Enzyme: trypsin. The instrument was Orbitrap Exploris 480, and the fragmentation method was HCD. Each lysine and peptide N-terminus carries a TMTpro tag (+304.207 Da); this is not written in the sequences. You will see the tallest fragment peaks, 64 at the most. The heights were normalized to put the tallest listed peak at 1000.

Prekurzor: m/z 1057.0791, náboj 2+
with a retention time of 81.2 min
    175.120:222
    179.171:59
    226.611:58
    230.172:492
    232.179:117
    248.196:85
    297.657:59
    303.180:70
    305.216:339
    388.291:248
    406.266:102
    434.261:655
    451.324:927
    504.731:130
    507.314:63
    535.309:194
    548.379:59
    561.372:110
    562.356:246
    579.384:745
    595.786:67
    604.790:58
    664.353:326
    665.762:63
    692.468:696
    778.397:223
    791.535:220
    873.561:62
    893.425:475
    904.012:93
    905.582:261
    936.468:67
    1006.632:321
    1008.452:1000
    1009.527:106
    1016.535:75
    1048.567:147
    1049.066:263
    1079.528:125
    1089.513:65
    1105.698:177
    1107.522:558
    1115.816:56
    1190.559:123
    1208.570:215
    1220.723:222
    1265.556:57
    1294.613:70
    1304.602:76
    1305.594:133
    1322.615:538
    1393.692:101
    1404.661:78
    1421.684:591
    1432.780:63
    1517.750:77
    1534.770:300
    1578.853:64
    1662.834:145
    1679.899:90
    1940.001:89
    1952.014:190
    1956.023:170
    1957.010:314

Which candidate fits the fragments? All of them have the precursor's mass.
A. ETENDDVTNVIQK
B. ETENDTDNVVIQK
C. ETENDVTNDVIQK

A fits best. Matched b and y ions by option: 22 for A, 16 for B and 16 for C.

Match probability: 99%
Interpreted peaks: 305.216: cleaved tag | 406.266: a1 | 434.261: b1 | 451.324: y1 | 507.314: a2 | 535.309: b2 | 561.372: y2-H2O | 562.356: y2-NH3 | 579.384: y2 | 664.353: b3 | 692.468: y3 | 778.397: b4 | 791.535: y4 | 893.425: b5 | 905.582: y5 | 1006.632: y6 | 1008.452: b6 | 1048.567: prec-NH3(2+) | 1049.066: prec-NH3(2+) M+1 | 1079.528: a7 | 1089.513: b7-H2O | 1105.698: y7 | 1107.522: b7 | 1190.559: b8-H2O | 1208.570: b8 | 1220.723: y8 | 1294.613: a9 | 1304.602: b9-H2O | 1305.594: b9-NH3 | 1322.615: b9 | 1393.692: a10 | 1404.661: b10-NH3 | 1421.684: b10 | 1432.780: y10-NH3 | 1517.750: b11-NH3 | 1534.770: b11 | 1578.853: y11 | 1662.834: b12 | 1679.899: y12